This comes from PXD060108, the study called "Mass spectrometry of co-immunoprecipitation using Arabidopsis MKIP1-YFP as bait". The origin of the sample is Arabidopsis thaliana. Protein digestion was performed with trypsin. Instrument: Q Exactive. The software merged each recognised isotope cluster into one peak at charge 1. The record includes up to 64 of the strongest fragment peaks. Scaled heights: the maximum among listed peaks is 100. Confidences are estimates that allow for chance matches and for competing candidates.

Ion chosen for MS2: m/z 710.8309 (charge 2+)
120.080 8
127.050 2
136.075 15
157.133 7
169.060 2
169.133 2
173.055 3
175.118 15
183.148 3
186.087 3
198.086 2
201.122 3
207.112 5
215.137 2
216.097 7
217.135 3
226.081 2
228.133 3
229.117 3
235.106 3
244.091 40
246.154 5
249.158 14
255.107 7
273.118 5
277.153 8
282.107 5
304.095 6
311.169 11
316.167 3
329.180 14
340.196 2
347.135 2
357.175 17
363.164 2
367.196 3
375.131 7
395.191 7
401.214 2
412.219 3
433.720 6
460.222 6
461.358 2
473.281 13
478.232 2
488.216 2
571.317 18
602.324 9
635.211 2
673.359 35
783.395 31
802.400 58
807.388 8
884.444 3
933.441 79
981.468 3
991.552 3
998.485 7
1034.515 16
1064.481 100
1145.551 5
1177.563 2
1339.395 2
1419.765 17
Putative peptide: GDAIMMEAENLAR
Confidence: high, 99%
Alternatives: none close
PTMs: none
Formula: C57H97N17O21S2
Monoisotopic mass: 1419.6486 Da
Mass error: -1.0 ppm
Share of listed intensity explained: 60%
Bond coverage: 10 of 12
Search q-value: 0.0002
Residues the ladder does not order: G1-D2, N10-L11
What each peak is: y9 = 1064.481; y8 = 933.441; y7 = 802.400; b3 = 244.091; y6 = 673.359; b4 = 357.175; y1 = 175.118; a4 = 329.180; y4 = 473.281; y5 = 602.324; a3 = 216.097; a5 = 460.222; y2 = 246.154; b2 = 173.055; internal NL = 228.133; internal AIM = 316.167; b3-H2O = 226.081; b5 = 488.216; y10 = 1177.563